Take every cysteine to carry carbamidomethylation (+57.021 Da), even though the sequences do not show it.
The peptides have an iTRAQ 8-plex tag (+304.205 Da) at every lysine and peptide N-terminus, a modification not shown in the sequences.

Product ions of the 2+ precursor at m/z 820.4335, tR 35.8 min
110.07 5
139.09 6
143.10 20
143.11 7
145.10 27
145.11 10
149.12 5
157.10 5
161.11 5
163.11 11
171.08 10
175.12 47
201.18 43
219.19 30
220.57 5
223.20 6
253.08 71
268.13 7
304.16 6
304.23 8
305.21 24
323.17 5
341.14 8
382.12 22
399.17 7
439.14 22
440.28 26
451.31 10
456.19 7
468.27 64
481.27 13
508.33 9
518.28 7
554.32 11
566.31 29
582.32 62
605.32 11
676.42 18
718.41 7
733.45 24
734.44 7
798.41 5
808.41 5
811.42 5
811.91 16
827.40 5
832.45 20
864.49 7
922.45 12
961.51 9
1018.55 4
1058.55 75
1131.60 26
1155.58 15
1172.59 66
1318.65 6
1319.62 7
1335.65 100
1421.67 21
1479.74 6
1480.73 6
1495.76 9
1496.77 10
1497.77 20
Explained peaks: y1 at 175.12; y2 at 304.16; y4 at 518.28; y5 at 605.32; y6 at 718.41; y7 at 832.45; y8 at 961.51; y9 at 1058.55; y10 at 1172.59; b1 at 468.27; b2 at 582.32; b4 at 808.41; b5 at 922.45; y10-NH3 at 1155.58; a1 at 440.28; a2 at 554.32; prec-H2O^2 at 811.42; prec-NH3^2 at 811.91; int NPE at 341.14
Assignment: YNPENISTLER
P(correct): 99%
Chemical formula: C64[13C]7H114N19[15N]O24
Mass error: +0.3 ppm
Share of listed intensity explained: 40%
Bonds covered: 9 of 10
Precursor neutral mass: 1638.852 Da
Residues whose order the peaks leave open: T8-L9

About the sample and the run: The sample material stems from Penaeus vannamei. Recorded for this sample: material: hepatopancreas; treatment: white spot syndrome virus infection; time: 12 h post infection. For digestion, trypsin was used. Which instrument? Q Exactive HF.